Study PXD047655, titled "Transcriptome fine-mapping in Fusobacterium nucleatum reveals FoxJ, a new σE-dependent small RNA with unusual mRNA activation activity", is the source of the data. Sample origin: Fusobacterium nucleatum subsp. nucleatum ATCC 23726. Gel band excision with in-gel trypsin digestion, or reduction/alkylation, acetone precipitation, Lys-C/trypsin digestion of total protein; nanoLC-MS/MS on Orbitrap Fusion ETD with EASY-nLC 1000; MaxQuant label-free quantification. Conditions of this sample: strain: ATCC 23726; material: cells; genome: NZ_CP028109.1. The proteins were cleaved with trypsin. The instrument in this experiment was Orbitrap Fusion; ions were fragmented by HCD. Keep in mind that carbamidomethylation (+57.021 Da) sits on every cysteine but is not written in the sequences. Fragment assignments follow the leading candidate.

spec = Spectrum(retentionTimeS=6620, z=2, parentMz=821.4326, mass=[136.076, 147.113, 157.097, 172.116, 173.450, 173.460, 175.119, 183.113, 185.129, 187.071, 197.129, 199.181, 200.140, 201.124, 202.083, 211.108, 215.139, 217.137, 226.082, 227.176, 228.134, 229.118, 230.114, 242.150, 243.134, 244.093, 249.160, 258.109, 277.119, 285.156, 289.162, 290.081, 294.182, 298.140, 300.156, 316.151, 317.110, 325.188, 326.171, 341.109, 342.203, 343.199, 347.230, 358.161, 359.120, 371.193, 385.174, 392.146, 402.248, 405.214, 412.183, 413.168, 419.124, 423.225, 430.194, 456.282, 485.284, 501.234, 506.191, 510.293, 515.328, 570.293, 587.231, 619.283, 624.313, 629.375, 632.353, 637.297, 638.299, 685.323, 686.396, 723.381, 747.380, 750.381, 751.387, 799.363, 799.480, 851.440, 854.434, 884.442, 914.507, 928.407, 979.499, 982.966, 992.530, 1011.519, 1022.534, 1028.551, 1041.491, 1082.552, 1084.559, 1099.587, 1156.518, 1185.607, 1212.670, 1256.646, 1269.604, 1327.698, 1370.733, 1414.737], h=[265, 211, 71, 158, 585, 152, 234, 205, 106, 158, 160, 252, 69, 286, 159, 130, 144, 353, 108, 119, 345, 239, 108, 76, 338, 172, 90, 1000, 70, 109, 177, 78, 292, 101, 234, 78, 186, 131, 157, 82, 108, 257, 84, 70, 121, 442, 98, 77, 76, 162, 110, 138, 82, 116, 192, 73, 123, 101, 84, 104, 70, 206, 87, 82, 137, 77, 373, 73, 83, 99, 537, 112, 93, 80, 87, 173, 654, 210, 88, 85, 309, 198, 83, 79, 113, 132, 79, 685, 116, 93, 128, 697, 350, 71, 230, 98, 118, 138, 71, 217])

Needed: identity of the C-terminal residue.
Arginine, symbol R.

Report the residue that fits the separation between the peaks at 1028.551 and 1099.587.
The two peaks differ by 71.036; this matches alanine (A), residue mass 71.037.

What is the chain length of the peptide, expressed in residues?
15 residues in total.

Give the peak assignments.
y_1 +R: 175.119
y_2 +N: 289.162
y_3 +L: 402.248
y_4 +L: 515.328
y_5 +N: 629.375
y_6 +G: 686.396
y_7 +L: 799.480
y_8 +D: 914.507
y_9 +N: 1028.551
y_10 +A: 1099.587
y_11 +L: 1212.670
y_12 +D: 1327.698
y_13 +S: 1414.737
b_2 +LN: 228.134
b_4 +SD: 430.194
y_9-17: 1011.519
y_10-17: 1082.552
b_2-17: 211.108
b_3-17: 298.140
b_4-18: 412.183
b_4-17: 413.168
a_2: 200.140
internal LGN: 285.156
internal DLA: 300.156
internal SDL: 316.151
internal NSD: 317.110

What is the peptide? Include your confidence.
LNSDLANDLGNLLNR
Assignment confidence: 99%

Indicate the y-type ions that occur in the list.
y1, y2, y3, y4, y5, y6, y7, y8, y9, y10, y11, y12 and y13.

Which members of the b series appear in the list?
b2 and b4.

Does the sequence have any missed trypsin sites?
None were missed.